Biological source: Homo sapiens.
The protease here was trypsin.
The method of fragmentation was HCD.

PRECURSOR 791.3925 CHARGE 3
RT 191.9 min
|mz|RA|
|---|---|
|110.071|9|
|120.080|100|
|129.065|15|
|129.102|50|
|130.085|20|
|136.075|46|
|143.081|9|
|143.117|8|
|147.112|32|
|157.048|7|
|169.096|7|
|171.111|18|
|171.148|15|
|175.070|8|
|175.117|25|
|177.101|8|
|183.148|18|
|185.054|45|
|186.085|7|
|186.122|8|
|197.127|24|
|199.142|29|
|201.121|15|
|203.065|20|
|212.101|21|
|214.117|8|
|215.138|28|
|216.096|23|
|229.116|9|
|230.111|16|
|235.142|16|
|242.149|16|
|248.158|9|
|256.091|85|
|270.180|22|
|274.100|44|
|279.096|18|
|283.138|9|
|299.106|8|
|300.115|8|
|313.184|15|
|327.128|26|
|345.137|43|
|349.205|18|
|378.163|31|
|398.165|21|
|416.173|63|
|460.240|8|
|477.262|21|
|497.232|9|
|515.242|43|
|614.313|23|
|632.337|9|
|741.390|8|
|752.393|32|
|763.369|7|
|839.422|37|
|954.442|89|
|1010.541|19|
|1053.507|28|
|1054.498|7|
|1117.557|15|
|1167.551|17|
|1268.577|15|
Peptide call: DSAAAVVVYDITNVN(deam)SFQQTTK, 99%
Elemental formula: C103H162N26O38 | Monoisotopic mass: 2371.1543 Da | Precursor error: +0.6 ppm | Measured neutral mass: 2371.156 Da
Ion assignments:
120.08	imm F
129.10	y1-H2O
130.09	y1-NH3
136.08	imm Y
143.08	internal AA
143.12	internal AV-CO
147.11	y1
171.11	internal AV
171.15	internal VV-CO
175.07	a2
185.05	b2-H2O
186.12	internal NV-CO
197.13	internal IT-H2O
199.14	internal VV
201.12	internal DI-CO
203.07	b2
212.10	internal QT-H2O
214.12	internal NV
215.14	internal IT
216.10	internal TN
229.12	internal DI
230.11	internal QT
242.15	internal AAV
248.16	y2
256.09	b3-H2O
270.18	internal AVV
274.10	b3
279.10	internal YD
313.18	internal AAAV
327.13	b4-H2O
345.14	b4
349.21	y3
378.16	internal VYD
398.17	b5-H2O
416.17	b5
460.24	y4-NH3
477.26	y4
497.23	b6-H2O
515.24	b6
614.31	b7
752.39	y6
839.42	y7
954.44	y8
1053.51	y9
1167.55	y10